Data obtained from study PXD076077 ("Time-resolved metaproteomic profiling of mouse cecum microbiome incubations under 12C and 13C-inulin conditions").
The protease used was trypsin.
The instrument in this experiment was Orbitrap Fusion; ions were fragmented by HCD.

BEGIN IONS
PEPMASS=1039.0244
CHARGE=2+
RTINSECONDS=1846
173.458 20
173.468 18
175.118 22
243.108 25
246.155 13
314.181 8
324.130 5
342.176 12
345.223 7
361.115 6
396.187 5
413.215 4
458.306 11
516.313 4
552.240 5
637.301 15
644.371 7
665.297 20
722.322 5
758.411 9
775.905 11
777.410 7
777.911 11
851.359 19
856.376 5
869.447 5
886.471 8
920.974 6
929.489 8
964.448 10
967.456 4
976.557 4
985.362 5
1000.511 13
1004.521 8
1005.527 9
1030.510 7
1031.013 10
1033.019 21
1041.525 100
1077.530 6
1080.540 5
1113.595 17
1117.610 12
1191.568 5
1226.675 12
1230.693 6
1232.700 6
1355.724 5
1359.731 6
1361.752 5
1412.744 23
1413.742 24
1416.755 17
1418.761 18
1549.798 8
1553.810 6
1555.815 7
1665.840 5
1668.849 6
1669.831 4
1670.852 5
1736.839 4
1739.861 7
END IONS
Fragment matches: y1 175.118, b3 243.108, y2 246.155, a4 314.181, internal ADH 324.130, b4 342.176, y3 345.223, b5-NH3 396.187, b5 413.215, y4 458.306, a7 637.301, y6 644.371, b7 665.297, b8 722.322, y7 758.411, b9 851.359, y8-NH3 869.447, y8 886.471, b10 964.448, y9 1000.511, p-NH3^2 1030.510, p-NH3^2+i 1031.013, b11 1077.530, y10 1113.595, b12 1191.568, y11 1226.675, y12 1355.724, y13 1412.744, y13+i 1413.742, y14 1549.798
Assignment: GGQVADHGEILNQNGELVAR - 99%
PTMs: none; Molecular formula: C86H141N29O31; Theoretical neutral mass: 2076.0348 Da; Intensity explained: 48%; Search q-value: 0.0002